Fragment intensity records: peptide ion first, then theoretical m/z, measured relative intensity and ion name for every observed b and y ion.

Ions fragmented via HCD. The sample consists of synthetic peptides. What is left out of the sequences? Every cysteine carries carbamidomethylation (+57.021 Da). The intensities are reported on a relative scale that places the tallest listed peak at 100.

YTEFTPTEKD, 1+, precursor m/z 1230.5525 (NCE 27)
262.1397(6) "y(2)";
265.1183(3) "b(2)";
391.1823(4) "y(3)";
394.1609(5) "b(3)";
541.2293(3) "b(4)";
589.2828(100) "y(5)";
642.2770(7) "b(5)";
690.3304(18) "y(6)";
739.3297(2) "b(6)";
837.3989(8) "y(7)";
840.3774(2) "b(7)";
966.4415(5) "y(8)";
969.4200(6) "b(8)";
1097.5150(4) "b(9)"

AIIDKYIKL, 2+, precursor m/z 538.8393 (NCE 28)
132.1019(9) "y(1)";
185.1284(70) "b(2)";
260.1969(36) "y(2)";
298.2125(8) "b(3)";
332.7232(2) "y(5) 2+";
373.2809(7) "y(3)";
390.2367(6) "y(6) 2+";
413.2395(6) "b(4)";
446.7787(69) "y(7) 2+";
473.2920(4) "b(8) 2+";
503.3208(21) "y(8) 2+";
536.3442(11) "y(4)";
541.3344(7) "b(5)";
664.4392(20) "y(5)";
704.3978(22) "b(6)";
779.4662(54) "y(6)";
817.4818(31) "b(7)";
892.5502(100) "y(7)";
945.5768(3) "b(8)";
1005.6343(1) "y(8)"

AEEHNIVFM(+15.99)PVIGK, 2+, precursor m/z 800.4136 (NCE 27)
147.1128(17) "y(1)";
201.0870(9) "b(2)";
204.1343(84) "y(2)";
317.2183(73) "y(3)";
467.1885(55) "b(4)";
513.3395(88) "y(5)";
544.2475(35) "b(9) 2+";
581.2314(72) "b(5)";
592.7739(7) "b(10) 2+";
635.8525(67) "y(11) 2+";
642.3081(29) "b(11) 2+";
660.3749(20) "y(6)";
694.3155(100) "b(6)";
700.3738(50) "y(12) 2+";
764.8951(5) "y(13) 2+";
793.3839(74) "b(7)";
807.4433(46) "y(7)";
906.5117(83) "y(8)";
940.4523(46) "b(8)";
1019.5958(37) "y(9)";
1087.4877(94) "b(9)";
1133.6387(55) "y(10)";
1283.6089(34) "b(11)";
1396.6930(25) "b(12)";
1453.7144(9) "b(13)"

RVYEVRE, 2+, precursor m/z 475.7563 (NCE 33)
148.0604(11) "y(1)";
256.1768(7) "b(2)";
304.1616(4) "y(2)";
402.2298(33) "b(6) 2+";
403.2299(89) "y(3)";
419.2401(11) "b(3)";
532.2725(7) "y(4)";
548.2827(100) "b(4)";
647.3511(30) "b(5)";
695.3359(33) "y(5)";
794.4043(28) "y(6)"

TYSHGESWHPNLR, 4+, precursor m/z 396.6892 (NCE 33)
175.1190(10) "y(1)";
250.1530(18) "y(4) 2+";
265.1183(1) "b(2)";
288.2030(5) "y(2)";
318.6824(9) "y(5) 2+";
402.2459(13) "y(3)";
411.5355(14) "y(10) 3+";
411.7221(1) "y(6) 2+";
440.5462(7) "y(11) 3+";
455.2381(4) "y(7) 2+";
499.2987(100) "y(4)";
548.2701(12) "y(9) 2+";
616.7996(4) "y(10) 2+";
636.3576(11) "y(5)";
822.4370(1) "y(6)";
909.4689(2) "y(7)";
1095.5330(2) "y(9)"

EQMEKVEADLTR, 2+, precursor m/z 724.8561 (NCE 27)
175.1190(15) "y(1)";
258.1085(49) "b(2)";
276.1666(5) "y(2)";
389.1489(12) "b(3)";
389.2507(51) "y(3)";
466.2640(15) "y(8) 2+";
504.2776(12) "y(4)";
518.1915(15) "b(4)";
530.7853(5) "y(9) 2+";
575.3148(32) "y(5)";
596.3055(54) "y(10) 2+";
646.2865(5) "b(5)";
660.3348(27) "y(11) 2+";
704.3574(93) "y(6)";
745.3549(22) "b(6)";
803.4258(100) "y(7)";
874.3975(10) "b(7)";
931.5208(66) "y(8)";
1060.5634(44) "y(9)";
1191.6038(49) "y(10)"

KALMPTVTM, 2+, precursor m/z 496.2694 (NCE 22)
150.0583(45) "y(1)";
251.1060(79) "y(2)";
313.2234(4) "b(3)";
350.1744(3) "y(3)";
371.2200(2) "b(7) 2+";
421.7439(23) "b(8) 2+";
444.2639(30) "b(4)";
541.3167(1) "b(5)";
548.2748(30) "y(5)";
642.3643(9) "b(6)";
679.3154(4) "y(6)";
741.4327(100) "b(7)";
842.4804(52) "b(8)"

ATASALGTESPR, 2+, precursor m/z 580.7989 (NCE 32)
173.0921(15) "b(2)";
175.1190(2) "y(1)";
244.1292(3) "b(3)";
272.1717(6) "y(2)";
331.1612(5) "b(4)";
359.2037(12) "y(3)";
402.1983(6) "b(5)";
488.2463(7) "y(4)";
515.2824(1) "b(6)";
589.2940(15) "y(5)";
646.3155(100) "y(6)";
759.3995(64) "y(7)";
830.4366(29) "y(8)";
917.4687(37) "y(9)";
988.5058(29) "y(10)"

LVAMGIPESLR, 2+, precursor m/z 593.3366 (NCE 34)
175.1190(14) "y(1)";
213.1598(46) "b(2)";
284.1969(28) "b(3)";
301.1689(3) "y(5) 2+";
375.2350(10) "y(3)";
415.2374(1) "b(4)";
472.2588(4) "b(5)";
504.2776(2) "y(4)";
601.3304(87) "y(5)";
714.4145(9) "y(6)";
771.4359(60) "y(7)";
902.4764(35) "y(8)";
973.5135(100) "y(9)";
1072.5819(8) "y(10)"

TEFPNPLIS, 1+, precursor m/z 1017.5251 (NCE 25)
231.0975(7) "b(2)";
378.1660(9) "b(3)";
429.2708(52) "y(4)";
475.2187(10) "b(4)";
589.2617(21) "b(5)";
640.3665(92) "y(6)";
787.4349(31) "y(7)";
799.3985(44) "b(7)";
912.4825(100) "b(8)"

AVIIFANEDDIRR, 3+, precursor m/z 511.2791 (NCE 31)
171.1128(23) "b(2)";
175.1190(7) "y(1)";
222.6557(2) "y(3) 2+";
280.1692(3) "y(4) 2+";
284.1969(13) "b(3)";
337.6826(2) "y(5) 2+";
397.2809(1) "b(4)";
402.2039(1) "y(6) 2+";
444.3041(6) "y(3)";
459.2254(5) "y(7) 2+";
494.7440(18) "y(8) 2+";
559.3311(5) "y(4)";
568.2782(100) "y(9) 2+";
624.8202(78) "y(10) 2+";
674.3580(2) "y(5)";
681.3622(82) "y(11) 2+";
730.8964(1) "y(12) 2+"

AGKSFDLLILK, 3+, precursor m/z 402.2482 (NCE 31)
129.0659(4) "b(2)";
147.1128(73) "y(1)";
187.1441(2) "y(3) 2+";
243.6861(3) "y(4) 2+";
257.1608(10) "b(3)";
260.1969(100) "y(2)";
303.6477(9) "b(6) 2+";
344.1928(11) "b(4)";
373.2809(65) "y(3)";
486.3650(51) "y(4)";
491.2613(12) "b(5)";
567.3501(2) "y(10) 2+";
599.4490(12) "y(5)";
606.2882(63) "b(6)";
714.4760(4) "y(6)";
719.3723(24) "b(7)";
832.4564(4) "b(8)";
861.5444(2) "y(7)";
948.5764(8) "y(8)"

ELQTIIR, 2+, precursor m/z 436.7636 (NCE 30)
175.1190(30) "y(1)";
243.1339(7) "b(2)";
288.2030(58) "y(2)";
315.7003(2) "y(5) 2+";
371.1925(2) "b(3)";
401.2871(36) "y(3)";
502.3347(100) "y(4)";
630.3933(63) "y(5)";
743.4774(3) "y(6)"

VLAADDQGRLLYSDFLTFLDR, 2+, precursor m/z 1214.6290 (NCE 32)
175.1190(36) "y(1)";
213.1598(8) "b(2)";
284.1969(6) "b(3)";
550.2984(6) "y(4)";
651.3461(3) "y(5)";
858.4594(3) "y(14) 2+";
911.4985(33) "y(7)";
922.4887(100) "y(15) 2+";
980.0021(36) "y(16) 2+";
1026.5255(6) "y(8)";
1108.5527(3) "y(19) 2+";
1113.5575(8) "y(9)";
1152.6372(3) "b(11)";
1276.6208(11) "y(10)";
1315.7004(6) "b(12)";
1389.7048(6) "y(11)";
1502.7889(8) "y(12)";
1517.7594(19) "b(14)"